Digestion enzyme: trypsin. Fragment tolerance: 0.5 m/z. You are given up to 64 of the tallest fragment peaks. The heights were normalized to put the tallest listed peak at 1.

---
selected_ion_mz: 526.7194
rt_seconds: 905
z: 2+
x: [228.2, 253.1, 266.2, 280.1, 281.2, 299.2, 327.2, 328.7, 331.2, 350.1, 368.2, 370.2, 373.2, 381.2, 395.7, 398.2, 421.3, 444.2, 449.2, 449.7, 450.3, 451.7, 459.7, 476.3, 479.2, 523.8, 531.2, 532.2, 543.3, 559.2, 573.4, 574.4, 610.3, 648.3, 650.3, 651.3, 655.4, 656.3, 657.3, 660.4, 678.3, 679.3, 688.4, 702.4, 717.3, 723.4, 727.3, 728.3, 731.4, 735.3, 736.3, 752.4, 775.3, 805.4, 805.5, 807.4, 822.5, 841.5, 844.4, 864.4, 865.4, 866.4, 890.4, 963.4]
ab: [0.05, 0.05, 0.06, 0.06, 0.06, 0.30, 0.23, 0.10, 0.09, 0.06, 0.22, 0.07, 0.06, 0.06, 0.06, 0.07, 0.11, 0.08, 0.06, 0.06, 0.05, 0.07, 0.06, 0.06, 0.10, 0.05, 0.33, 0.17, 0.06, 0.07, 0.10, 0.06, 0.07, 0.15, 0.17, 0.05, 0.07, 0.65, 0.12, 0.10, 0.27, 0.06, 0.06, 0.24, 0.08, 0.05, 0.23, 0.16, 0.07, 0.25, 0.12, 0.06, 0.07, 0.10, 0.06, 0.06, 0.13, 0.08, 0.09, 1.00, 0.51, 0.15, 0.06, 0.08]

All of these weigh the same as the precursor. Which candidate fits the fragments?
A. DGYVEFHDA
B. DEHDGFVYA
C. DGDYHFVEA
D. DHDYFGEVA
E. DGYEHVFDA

Candidate D: DHDYFGEVA.

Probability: 99%
Interpreted peaks: 253.1 b2, 368.2 b3, 531.2 b4, 678.3 b5, 735.3 b6, 864.4 b7, 963.4 b8, 350.1 b3-H2O, 717.3 b6-H2O, 650.3 a5, 679.3 b5 iso1, 736.3 b6 iso1, 865.4 b7 iso1